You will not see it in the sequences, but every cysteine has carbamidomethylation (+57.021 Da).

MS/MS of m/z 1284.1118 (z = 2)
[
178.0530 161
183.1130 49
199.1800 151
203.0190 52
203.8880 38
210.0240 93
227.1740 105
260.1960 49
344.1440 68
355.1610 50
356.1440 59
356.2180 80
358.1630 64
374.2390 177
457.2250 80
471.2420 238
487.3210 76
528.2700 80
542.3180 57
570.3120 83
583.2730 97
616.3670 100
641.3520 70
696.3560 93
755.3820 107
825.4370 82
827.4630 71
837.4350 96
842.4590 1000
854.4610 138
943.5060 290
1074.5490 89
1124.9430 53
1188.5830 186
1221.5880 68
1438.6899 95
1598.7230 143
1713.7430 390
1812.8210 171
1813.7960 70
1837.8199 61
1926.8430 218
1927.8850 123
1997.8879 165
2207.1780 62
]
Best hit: LLEDVANVDCSYNMTPEELNIK (0.90)
Mods: only the fixed ones | Theoretical neutral mass: 2566.1931 Da | Explained intensity: 82% | Cleavages seen: 17 of 21 | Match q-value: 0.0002 | Source protein: D-3-phosphoglycerate dehydrogenase 1, chloroplastic (PGDH1, O49485) | Position in protein: 77-98 | Taxon: Arabidopsis thaliana | Precursor neutral mass: 2566.209 Da | Order taken from the database: S11-Y12, P16-E17, I21-K22
What each peak is:
[
178.0530 161 unassigned
183.1130 49 unassigned
199.1800 151 a2
203.0190 52 unassigned
203.8880 38 unassigned
210.0240 93 unassigned
227.1740 105 b2
260.1960 49 y2
344.1440 68 int. EDV
355.1610 50 unassigned
356.1440 59 int. PEE
356.2180 80 b3
358.1630 64 int. LED
374.2390 177 y3
457.2250 80 int. LEDV
471.2420 238 b4
487.3210 76 y4
528.2700 80 unassigned
542.3180 57 a5
570.3120 83 b5
583.2730 97 int. PEELN
616.3670 100 y5
641.3520 70 b6
696.3560 93 int. PEELNI
755.3820 107 b7
825.4370 82 y7-NH3
827.4630 71 unassigned
837.4350 96 b8-NH3
842.4590 1000 y7
854.4610 138 b8
943.5060 290 y8
1074.5490 89 y9
1124.9430 53 unassigned
1188.5830 186 y10
1221.5880 68 unassigned
1438.6899 95 y12
1598.7230 143 y13
1713.7430 390 y14
1812.8210 171 y15
1813.7960 70 unassigned
1837.8199 61 unassigned
1926.8430 218 y16
1927.8850 123 unassigned
1997.8879 165 y17
2207.1780 62 unassigned
]

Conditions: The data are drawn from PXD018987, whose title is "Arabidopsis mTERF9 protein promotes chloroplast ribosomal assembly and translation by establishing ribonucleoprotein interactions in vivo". The sample is from Arabidopsis thaliana. For digestion, trypsin was used. The instrument used was Q Exactive.